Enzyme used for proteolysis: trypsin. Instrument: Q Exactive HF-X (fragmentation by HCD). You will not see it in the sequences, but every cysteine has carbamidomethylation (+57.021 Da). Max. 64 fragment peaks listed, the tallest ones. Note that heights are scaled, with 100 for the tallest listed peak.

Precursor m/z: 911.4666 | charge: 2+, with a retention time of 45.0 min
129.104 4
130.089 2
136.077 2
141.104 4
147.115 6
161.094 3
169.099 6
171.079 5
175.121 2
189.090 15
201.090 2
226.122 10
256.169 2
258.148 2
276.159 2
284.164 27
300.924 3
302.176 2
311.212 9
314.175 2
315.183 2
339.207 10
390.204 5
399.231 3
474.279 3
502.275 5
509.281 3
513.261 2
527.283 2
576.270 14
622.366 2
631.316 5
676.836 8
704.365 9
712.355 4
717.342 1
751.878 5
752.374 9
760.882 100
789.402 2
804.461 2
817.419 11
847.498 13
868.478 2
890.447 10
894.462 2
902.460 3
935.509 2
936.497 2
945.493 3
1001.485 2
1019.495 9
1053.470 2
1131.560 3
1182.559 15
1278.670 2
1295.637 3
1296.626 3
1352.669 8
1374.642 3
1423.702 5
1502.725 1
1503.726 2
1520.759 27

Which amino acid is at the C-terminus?
Lysine, i.e. K.

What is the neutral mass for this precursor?
The neutral mass is 1820.919 Da, from (m/z − 1.00728) × 2.

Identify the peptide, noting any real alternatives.
#1 STIPAGLYEWKGENEK, 99%

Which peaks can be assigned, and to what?
129.104: y1-H2O, 130.089: y1-NH3, 136.077: imm. Y, 141.104: internal PA-CO, 147.115: y1, 161.094: a2, 169.099: internal PA, 171.079: b2-H2O, 189.090: b2, 226.122: internal PAG, 258.148: y2-H2O, 276.159: y2, 284.164: b3-H2O, 302.176: b3, 315.183: internal WK, 339.207: internal IPAG, 390.204: y3, 399.231: b4, 502.275: internal PAGLY, 509.281: b6-H2O, 576.270: y5, 622.366: b7-H2O, 631.316: internal PAGLYE, 676.836: y11 2+, 704.365: y6, 712.355: y12 2+, 751.878: y13-H2O 2+, 752.374: y13-NH3 2+, 760.882: y13 2+, 817.419: y14 2+, 890.447: y7, 902.460: precursor-H2O 2+, 1001.485: y8-H2O, 1019.495: y8, 1182.559: y9, 1295.637: y10, 1352.669: y11, 1423.702: y12, 1503.726: y13-NH3, 1520.759: y13

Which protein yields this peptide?
Ribonucleoside-diphosphate reductase (nrdE, A0AAW9JVT6, Carnobacterium maltaromaticum), residues 665 to 680.

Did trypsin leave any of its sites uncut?
Total missed: 1 (after K11).